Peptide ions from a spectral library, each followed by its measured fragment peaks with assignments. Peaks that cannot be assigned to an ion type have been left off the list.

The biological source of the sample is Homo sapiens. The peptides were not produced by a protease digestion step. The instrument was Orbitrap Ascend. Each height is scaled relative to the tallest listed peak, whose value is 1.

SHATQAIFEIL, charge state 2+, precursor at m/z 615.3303
-----
(120.0808;0.24) <Imm-F>
(132.1021;0.04) <y1+>
(215.1393;0.03) <int. EI-CO>
(225.0987;0.03) <b2+>
(243.1346;0.03) <int. EI>
(245.1860;0.17) <y2+>
(249.1244;0.03) <int. FE-CO>
(277.1183;0.18) <int. FE>
(296.1362;0.03) <b3+>
(355.1852;0.05) <b7++>
(390.2037;0.03) <int. IFE>
(397.1846;0.02) <b4+>
(493.2421;0.04) <b9++>
(525.2401;0.05) <b5+>
(578.2686;0.04) <b6-H2O+>
(596.2790;0.34) <b6+>
(681.3643;0.03) <a7+>
(691.3544;0.04) <b7-H2O+>
(709.3624;0.61) <b7+>
(828.4412;0.05) <a8+>
(839.4070;0.03) <b8-NH3+>
(856.4323;0.42) <b8+>
(967.4674;0.07) <b9-H2O+>
(985.4746;1.00) <b9+>
(1098.5530;0.09) <b10+>
-----
Estimated confidence: 99%

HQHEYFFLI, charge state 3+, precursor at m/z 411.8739
-----
(110.0712;0.04) <Imm-H>
(120.0808;0.68) <Imm-F>
(132.1020;0.14) <y1+>
(249.0987;0.03) <b2-NH3+>
(266.1235;0.03) <b2+>
(266.6167;0.06) <b4++>
(385.1736;0.06) <b3-H2O+>
(403.1837;0.03) <b3+>
(532.2274;0.13) <b4+>
(577.2396;0.04) <int. HEYF>
(667.2946;0.24) <a5+>
(695.2899;0.82) <b5+>
(814.3622;0.49) <a6+>
(842.3575;1.00) <b6+>
(961.4321;0.14) <a7+>
(989.4264;0.30) <b7+>
-----
Estimated confidence: 99%